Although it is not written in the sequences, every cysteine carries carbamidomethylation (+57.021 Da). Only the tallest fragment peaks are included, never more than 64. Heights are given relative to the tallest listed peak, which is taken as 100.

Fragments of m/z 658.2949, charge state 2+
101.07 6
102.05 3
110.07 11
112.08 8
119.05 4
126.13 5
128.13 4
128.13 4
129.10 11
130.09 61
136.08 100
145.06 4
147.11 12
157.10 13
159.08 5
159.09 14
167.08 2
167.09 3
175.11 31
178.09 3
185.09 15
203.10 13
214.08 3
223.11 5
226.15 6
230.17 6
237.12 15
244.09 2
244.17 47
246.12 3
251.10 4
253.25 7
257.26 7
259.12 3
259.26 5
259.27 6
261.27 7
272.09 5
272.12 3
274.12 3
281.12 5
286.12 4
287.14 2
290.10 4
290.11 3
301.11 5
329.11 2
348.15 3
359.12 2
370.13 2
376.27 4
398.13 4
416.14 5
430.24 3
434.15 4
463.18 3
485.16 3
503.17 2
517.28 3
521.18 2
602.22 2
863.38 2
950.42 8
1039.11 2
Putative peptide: TTYSGSSDSWPK
Reliability: confident
Mods: none
Calculated monoisotopic mass: 1314.5728 Da
Error: +1.9 ppm
Matched intensity: 65%
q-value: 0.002
Protein: Apextrin C-terminal domain-containing protein (AM593_03994, A0A3L5TR93)
Protein positions: 117-128
Organism: Mytilus galloprovincialis
Measured neutral mass: 1314.575 Da
Fragment annotation:
101.07 6 unknown
102.05 3 unknown
110.07 11 unknown
112.08 8 unknown
119.05 4 unknown
126.13 5 unknown
128.13 4 unknown
128.13 4 unknown
129.10 11 y1-H2O
130.09 61 y1-NH3
136.08 100 imm Y
145.06 4 internal SG
147.11 12 y1
157.10 13 unknown
159.08 5 unknown
159.09 14 imm W
167.08 2 unknown
167.09 3 unknown
175.11 31 a2
178.09 3 unknown
185.09 15 b2-H2O
203.10 13 b2
214.08 3 unknown
223.11 5 internal YS-CO
226.15 6 y2-H2O
230.17 6 unknown
237.12 15 unknown
244.09 2 unknown
244.17 47 y2
246.12 3 internal SW-CO
251.10 4 internal YS
253.25 7 unknown
257.26 7 unknown
259.12 3 unknown
259.26 5 unknown
259.27 6 unknown
261.27 7 unknown
272.09 5 internal SSD-H2O
272.12 3 unknown
274.12 3 internal SW
281.12 5 unknown
286.12 4 unknown
287.14 2 unknown
290.10 4 internal SSD
290.11 3 unknown
301.11 5 unknown
329.11 2 unknown
348.15 3 b3-H2O
359.12 2 unknown
370.13 2 unknown
376.27 4 unknown
398.13 4 unknown
416.14 5 unknown
430.24 3 y3
434.15 4 unknown
463.18 3 unknown
485.16 3 unknown
503.17 2 unknown
517.28 3 y4
521.18 2 unknown
602.22 2 unknown
863.38 2 y8
950.42 8 y9
1039.11 2 unknown

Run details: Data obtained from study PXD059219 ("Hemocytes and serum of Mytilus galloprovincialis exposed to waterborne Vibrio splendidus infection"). The sample comes from Mytilus galloprovincialis. The proteins underwent trypsin digestion. Instrument used: LTQ Orbitrap Elite.